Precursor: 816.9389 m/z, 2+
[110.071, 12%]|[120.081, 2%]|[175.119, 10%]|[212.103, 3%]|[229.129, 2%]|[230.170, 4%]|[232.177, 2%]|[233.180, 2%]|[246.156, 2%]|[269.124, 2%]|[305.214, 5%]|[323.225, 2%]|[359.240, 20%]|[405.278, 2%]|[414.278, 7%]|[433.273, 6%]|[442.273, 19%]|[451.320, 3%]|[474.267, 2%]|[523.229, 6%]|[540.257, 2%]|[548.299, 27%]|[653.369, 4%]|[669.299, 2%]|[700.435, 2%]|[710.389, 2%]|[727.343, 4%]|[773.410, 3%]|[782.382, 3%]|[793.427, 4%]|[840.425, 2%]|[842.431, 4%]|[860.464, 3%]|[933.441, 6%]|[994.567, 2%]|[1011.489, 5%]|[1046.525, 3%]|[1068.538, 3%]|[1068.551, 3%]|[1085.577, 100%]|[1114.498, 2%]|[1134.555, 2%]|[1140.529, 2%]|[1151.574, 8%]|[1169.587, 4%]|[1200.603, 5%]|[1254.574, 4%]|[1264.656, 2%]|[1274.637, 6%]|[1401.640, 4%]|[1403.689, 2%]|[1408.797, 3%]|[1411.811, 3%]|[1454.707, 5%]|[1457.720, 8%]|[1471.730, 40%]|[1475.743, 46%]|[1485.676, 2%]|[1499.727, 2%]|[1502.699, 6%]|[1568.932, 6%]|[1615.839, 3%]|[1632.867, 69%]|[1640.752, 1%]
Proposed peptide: (tmtpro)-QDPQC(cam)LLDLAR
ID confidence: very strong, 99%
Mods: a TMTpro tag on the N-terminus and carbamidomethylation on C5 | Elemental formula: C63[13C]7H118N18[15N]2O22S | Error: +0.4 ppm | Intensity explained: 53% | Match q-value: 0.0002 | Precursor neutral mass: 1631.863 Da | Residues the ladder does not order: P3-Q4
Assigned peaks:
y1 175.12
y2-NH3 229.13
y2 246.16
tag ion 305.21
y3 359.24
a1 405.28
b1 433.27
y4 474.27
b2 548.30
y6 700.44
internal PQC(cam)LLD 727.34
b4 773.41
y7 860.46
b5 933.44
b6 1046.53
y9-NH3 1068.55
y9 1085.58
y10 1200.60
b8 1274.64
p 1632.87

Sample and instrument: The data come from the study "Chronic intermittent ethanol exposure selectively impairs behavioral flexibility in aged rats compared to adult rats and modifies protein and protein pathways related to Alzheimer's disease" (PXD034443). Taxon: Rattus norvegicus. Sample details: material: hippocampus; time: aged (70 weeks old at start); tmt mix: ethanol gavage and water gavage rats; fraction: 23. Protein cleavage by trypsin. Mass spectrometer: Q Exactive HF.